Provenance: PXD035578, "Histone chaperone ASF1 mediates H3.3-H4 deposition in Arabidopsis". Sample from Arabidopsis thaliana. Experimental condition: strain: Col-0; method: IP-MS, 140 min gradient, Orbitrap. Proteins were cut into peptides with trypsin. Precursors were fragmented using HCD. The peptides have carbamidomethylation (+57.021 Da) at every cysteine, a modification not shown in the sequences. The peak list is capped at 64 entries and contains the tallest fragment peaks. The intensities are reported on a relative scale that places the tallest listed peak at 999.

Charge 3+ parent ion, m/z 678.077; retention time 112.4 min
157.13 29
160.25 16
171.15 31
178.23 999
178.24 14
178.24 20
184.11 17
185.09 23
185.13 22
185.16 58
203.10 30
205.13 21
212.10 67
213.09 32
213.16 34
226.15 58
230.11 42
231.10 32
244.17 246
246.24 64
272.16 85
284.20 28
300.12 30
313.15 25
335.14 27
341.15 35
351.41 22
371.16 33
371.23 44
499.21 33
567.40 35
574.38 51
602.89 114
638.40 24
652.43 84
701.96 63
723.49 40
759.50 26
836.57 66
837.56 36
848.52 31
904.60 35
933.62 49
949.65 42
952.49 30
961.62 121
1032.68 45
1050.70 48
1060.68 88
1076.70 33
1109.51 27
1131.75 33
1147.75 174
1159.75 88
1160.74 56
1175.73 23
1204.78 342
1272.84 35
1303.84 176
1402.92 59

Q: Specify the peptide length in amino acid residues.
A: Length: 20 residues.

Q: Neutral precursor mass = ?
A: Computed: 2031.209 Da. Method: (m/z − 1.00728) × 3.

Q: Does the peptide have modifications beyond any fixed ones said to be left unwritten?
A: None.

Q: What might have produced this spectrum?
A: GATESAIVVGPTLLRPILPK
ID confidence: 99%
Other candidates: none close

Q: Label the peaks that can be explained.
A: 157.13: int. AI-CO, 185.13: int. AI, 185.16: int. IV-CO, 203.10: int. TE-CO, 212.10: b3-H2O, 213.09: int. TE-H2O, 213.16: int. IV, 226.15: y2-H2O, 230.11: b3, 231.10: int. TE, 244.17: y2, 272.16: int. SAI, 284.20: y5++, 341.15: b4-H2O, 371.23: int. SAIV, 499.21: b6-H2O, 574.38: y10++, 602.89: y11++, 652.43: y12++, 701.96: y13++, 723.49: y6, 836.57: y7, 949.65: y8, 1050.70: y9, 1147.75: y10, 1204.78: y11, 1303.84: y12, 1402.92: y13

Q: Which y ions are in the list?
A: y2, y5, y6, y7, y8, y9, y10, y11, y12 and y13.